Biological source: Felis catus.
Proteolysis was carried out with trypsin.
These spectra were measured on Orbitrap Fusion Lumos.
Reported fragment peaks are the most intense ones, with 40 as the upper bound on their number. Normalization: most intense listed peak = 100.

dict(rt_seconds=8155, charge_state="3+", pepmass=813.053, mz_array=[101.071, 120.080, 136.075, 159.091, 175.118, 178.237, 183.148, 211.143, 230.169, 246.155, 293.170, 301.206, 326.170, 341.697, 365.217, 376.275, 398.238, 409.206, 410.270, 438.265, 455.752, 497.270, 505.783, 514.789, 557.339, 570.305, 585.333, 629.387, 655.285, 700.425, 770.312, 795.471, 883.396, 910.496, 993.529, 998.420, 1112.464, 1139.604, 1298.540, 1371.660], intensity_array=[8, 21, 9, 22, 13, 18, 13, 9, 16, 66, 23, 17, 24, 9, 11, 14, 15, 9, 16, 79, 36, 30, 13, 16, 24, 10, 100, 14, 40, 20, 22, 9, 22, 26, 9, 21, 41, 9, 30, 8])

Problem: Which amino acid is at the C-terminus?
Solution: Residue: arginine (R).

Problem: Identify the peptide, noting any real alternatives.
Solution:
1. (+229.16)-AHFPLDTQWNDLDYMDAR, very high, 99%

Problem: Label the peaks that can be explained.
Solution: {"b3+": 585.333, "b2+": 438.265, "y2+": 246.155, "y9+": 1112.464, "y5+": 655.285, "b6++": 455.752, "b7-H2O++": 497.270, "y10+": 1298.540, "b6+": 910.496, "int. PLD": 326.170, "a3+": 557.339, "b3++": 293.170, "immonium W": 159.091, "y7+": 883.396, "y6+": 770.312, "immonium F": 120.080, "y8+": 998.420, "b1+": 301.206, "a2+": 410.270, "cleaved tag": 230.169, "b5++": 398.238, "int. PL-CO": 183.148, "y1+": 175.118, "b8++": 570.305, "b4++": 341.697, "b8+": 1139.604, "b5+": 795.471, "b7-H2O+": 993.529, "immonium Y": 136.075, "int. PL": 211.143, "immonium Q": 101.071}

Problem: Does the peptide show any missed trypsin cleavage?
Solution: There are none.

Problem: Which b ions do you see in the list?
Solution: b1, b2, b3, b4, b5, b6 and b8.

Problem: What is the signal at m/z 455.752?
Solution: The ion observed at m/z 455.752 is b6++. It represents the first 6 residues (AHFPLD), charge 2+.